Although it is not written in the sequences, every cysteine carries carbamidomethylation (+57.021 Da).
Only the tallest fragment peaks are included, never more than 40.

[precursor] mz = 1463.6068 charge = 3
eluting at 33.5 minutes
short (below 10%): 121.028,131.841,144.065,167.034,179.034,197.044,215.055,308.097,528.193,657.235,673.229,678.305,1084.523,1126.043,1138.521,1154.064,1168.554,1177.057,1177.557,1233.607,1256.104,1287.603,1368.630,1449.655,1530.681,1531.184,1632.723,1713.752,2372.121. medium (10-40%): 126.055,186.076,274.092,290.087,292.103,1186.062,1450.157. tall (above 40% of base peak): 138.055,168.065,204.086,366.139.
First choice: none found
Precursor neutral mass: 4387.799 Da

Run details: Derived from Mus musculus. Sample details: material: blood plasma. Proteolytic enzyme: trypsin. Fragmentation method: HCD.